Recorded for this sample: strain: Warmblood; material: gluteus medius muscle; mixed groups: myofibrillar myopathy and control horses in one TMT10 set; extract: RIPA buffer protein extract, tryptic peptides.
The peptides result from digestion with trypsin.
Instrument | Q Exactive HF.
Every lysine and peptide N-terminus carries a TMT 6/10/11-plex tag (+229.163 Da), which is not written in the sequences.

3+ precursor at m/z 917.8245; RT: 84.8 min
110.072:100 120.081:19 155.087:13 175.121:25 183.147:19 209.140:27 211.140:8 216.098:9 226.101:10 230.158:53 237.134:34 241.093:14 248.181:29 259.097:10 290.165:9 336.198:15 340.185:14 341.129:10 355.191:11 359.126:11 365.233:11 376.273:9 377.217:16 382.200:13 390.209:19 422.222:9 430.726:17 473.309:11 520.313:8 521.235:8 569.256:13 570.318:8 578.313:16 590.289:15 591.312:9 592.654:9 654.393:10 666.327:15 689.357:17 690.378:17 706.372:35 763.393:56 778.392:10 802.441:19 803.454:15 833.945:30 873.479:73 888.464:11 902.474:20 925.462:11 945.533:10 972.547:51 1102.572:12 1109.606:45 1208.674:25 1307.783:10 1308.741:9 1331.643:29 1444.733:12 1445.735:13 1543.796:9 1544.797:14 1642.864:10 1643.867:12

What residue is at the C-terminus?
Arginine, written R.

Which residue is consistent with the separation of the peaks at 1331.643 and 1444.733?
The gap is 113.090, which matches leucine or isoleucine (L/I), residue mass 113.084.

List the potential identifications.
FSNQGPLENDLVVHVALVAESQR (high, 99%)

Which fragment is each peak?
m/z 175.121: y1
m/z 390.209: y3
m/z 590.289: y5
m/z 689.357: y6
m/z 802.441: y7
m/z 873.479: y8
m/z 972.547: y9
m/z 1109.606: y10
m/z 1208.674: y11
m/z 578.313: b3
m/z 706.372: b4
m/z 763.393: b5
m/z 1102.572: b8
m/z 1331.643: b10
m/z 1444.733: b11
m/z 1543.796: b12
m/z 1642.864: b13
m/z 209.140: int(VH-CO)
m/z 216.098: int(SQ)
m/z 237.134: int(VH)
m/z 340.185: int(PLE)
m/z 569.256: int(PLEND)
m/z 110.072: Imm-H
m/z 120.081: Imm-F
m/z 1445.735: b11 iso1
m/z 1544.797: b12 iso1
m/z 1643.867: b13 iso1